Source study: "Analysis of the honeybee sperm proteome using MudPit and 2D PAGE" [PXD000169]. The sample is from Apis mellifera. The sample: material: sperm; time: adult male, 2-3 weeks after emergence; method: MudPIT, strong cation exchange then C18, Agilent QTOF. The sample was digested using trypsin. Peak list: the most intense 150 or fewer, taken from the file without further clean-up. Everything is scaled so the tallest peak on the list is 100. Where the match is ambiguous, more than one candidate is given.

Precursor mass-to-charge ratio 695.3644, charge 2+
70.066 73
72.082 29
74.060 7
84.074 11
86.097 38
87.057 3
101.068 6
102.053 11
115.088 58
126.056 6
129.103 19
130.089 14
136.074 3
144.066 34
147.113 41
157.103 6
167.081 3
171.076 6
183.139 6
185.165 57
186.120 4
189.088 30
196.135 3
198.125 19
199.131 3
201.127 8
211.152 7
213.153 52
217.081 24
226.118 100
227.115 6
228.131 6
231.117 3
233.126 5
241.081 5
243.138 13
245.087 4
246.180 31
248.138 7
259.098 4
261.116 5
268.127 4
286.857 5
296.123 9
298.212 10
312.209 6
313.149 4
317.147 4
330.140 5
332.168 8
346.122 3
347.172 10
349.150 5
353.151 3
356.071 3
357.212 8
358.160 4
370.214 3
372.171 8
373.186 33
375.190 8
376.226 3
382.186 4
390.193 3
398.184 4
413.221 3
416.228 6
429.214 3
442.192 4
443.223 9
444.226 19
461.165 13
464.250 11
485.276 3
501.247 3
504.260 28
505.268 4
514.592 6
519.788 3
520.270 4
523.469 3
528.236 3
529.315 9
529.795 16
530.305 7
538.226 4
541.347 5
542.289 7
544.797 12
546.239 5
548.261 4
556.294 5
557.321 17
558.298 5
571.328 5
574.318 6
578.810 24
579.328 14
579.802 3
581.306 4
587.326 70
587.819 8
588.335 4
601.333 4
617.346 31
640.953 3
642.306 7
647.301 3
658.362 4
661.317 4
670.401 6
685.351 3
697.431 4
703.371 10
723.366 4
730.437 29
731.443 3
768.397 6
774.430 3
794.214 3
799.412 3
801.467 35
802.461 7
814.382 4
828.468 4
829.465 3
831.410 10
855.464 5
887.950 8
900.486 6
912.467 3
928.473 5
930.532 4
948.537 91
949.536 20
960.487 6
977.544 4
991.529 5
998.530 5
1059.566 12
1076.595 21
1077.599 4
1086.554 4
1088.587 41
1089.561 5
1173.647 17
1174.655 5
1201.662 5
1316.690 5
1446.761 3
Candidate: DTPQFALLEEVK, 0.99
Modifications: none; Formula: C63H100N14O21; Calculated mass: 1388.7187 Da; Error: -3.2 ppm; Protein match: Tektin (408558, A0A7M7R6A2); Protein positions: 398-409; Organism: Apis mellifera; Neutral mass: 1388.714 Da
Identified fragments: 147.113 y1, 246.180 y2, 504.260 y4, 617.346 y5, 730.437 y6, 801.467 y7, 948.537 y8, 1076.595 y9, 1173.647 y10, 587.326 y10(2+), 217.081 b2, 442.192 b4, 129.103 y1-H2O, 130.089 y1-NH3, 357.212 y3-H2O, 930.532 y8-H2O, 1059.566 y9-NH3, 529.795 y9-H2O(2+), 578.810 y10-NH3(2+), 296.123 b3-H2O, 189.088 a2, 198.125 int PQ-CO, 226.118 int PQ, 243.138 int LE, 298.212 int ALL, 347.172 int QFA, 358.160 int EEV, 372.171 int LEE, 373.186 int PQF, 444.226 int PQFA, 70.066 imm(P), 72.082 imm(V), 74.060 imm(T), 86.097 imm(L/I), 101.068 imm(Q), 102.053 imm(E), 199.131 int PQ-CO iso1, 505.268 y4 iso1, 530.305 y9-H2O(2+) iso1, 587.819 y10(2+) iso1, 731.443 y6 iso1, 802.461 y7 iso1, 949.536 y8 iso1, 1077.599 y9 iso1, 1174.655 y10 iso1